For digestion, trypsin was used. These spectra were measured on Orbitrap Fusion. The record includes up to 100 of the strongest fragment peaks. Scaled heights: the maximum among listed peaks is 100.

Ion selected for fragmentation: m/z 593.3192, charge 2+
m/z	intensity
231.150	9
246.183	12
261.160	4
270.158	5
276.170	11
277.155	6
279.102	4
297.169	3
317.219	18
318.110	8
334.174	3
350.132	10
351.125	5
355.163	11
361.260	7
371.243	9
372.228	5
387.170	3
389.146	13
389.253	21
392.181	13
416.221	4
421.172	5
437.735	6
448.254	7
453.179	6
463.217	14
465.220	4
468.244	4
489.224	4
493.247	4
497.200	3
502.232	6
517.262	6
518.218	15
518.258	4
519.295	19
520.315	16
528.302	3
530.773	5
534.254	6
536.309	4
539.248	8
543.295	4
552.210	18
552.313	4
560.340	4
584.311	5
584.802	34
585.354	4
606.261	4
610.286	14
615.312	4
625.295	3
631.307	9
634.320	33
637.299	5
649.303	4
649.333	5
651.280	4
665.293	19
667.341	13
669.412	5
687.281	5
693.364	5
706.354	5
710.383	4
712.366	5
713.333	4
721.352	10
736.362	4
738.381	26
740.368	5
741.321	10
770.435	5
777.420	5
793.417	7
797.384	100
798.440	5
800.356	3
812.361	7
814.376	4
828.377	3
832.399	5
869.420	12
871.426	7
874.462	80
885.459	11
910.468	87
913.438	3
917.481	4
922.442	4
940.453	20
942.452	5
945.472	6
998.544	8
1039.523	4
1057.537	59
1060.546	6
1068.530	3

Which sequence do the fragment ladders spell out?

The 2+ precursor at m/z 593.3192 corresponds to a neutral mass of 1184.624 Da.

Beginning at water plus a proton (19.018), read the y ions from the C-terminus:
y2 246.183: +227.165 = a gap that may be K + V (this step gives no order)
y3 317.219: +71.036 = A
y4 448.254: +131.035 = M
y5 519.295: +71.041 = A
y6 634.320: +115.025 = D
y7 797.384: +163.064 = Y
y8 910.468: +113.084 = L/I
y9 1057.537: +147.069 = F
Subtract the last y ion from the whole peptide (MH+): 128.09 = K

Reading the b ions from the N-terminus, with a proton (1.007) as the start:
b2 276.170: +275.163 = a gap that may be F + K (this step gives no order)
b3 389.253: +113.083 = L/I
b4 552.313: +163.060 = Y
b5 667.341: +115.028 = D
b6 738.381: +71.040 = A
b7 869.420: +131.039 = M
b8 940.453: +71.033 = A
b9 1039.523: +99.070 = V
What remains between the final b ion and the whole peptide (MH+, less water)? 128.10 = K

KFIYDAMAVK is the matched peptide, and its calculated mass is 1184.626 Da. The ladders do not distinguish L from I.

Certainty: 99%
Assigned peaks: 246.183 = y2; 261.160 = int. FI; 276.170 = b2; 277.155 = int. IY; 317.219 = y3; 318.110 = int. DAM; 334.174 = b5^2; 350.132 = int. YDA; 361.260 = a3; 371.243 = b3-H2O; 372.228 = b3-NH3; 389.146 = int. DAMA; 389.253 = b3; 392.181 = int. IYD; 448.254 = y4; 463.217 = int. IYDA; 519.295 = y5; 539.248 = int. FIYD; 552.313 = b4; 584.311 = parent-H2O^2; 584.802 = parent-NH3^2; 634.320 = y6; 649.333 = b5-H2O; 667.341 = b5; 710.383 = a6; 721.352 = b6-NH3; 738.381 = b6; 797.384 = y7; 869.420 = b7; 910.468 = y8; 922.442 = b8-H2O; 940.453 = b8; 1039.523 = b9; 1057.537 = y9